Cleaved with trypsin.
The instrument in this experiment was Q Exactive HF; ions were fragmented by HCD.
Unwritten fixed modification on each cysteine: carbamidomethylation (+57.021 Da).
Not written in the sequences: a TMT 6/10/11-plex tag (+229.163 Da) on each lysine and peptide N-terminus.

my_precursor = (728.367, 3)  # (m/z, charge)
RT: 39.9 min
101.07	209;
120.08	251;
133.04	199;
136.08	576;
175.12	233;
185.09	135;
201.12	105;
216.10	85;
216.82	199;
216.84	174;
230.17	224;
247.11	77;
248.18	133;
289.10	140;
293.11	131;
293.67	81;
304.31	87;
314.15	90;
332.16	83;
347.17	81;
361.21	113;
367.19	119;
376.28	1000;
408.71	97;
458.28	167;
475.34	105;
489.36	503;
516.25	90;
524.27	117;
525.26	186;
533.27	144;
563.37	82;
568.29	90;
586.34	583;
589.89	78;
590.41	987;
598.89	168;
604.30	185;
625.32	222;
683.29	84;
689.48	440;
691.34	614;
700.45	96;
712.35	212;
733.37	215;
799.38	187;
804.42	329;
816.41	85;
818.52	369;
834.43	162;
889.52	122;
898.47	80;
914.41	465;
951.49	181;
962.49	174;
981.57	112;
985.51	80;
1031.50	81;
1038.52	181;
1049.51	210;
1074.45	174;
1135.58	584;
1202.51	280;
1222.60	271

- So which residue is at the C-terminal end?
  Lysine, written K.

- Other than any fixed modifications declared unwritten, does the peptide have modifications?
  The answer is no.

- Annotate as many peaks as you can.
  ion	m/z
imm(Q)	101.07
imm(C(cam))	133.04
imm(Y)	136.08
internal VT	201.12
cleaved tag	230.17
internal CQ	289.10
internal YE	293.11
b(1)	361.21
y(1)	376.28
y(2)	489.36
b(2)	524.27
y(3)	590.41
b(3)	625.32
y(4)	689.48
b(4)	712.35
b(5)	799.38
y(5)	818.52
b(6)	914.41
y(6)	981.57
b(7)	1074.45
b(8)	1202.51

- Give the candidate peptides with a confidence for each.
  MYTSSDCQYEVTIK
Confidence: confident
Competing matches: none in contention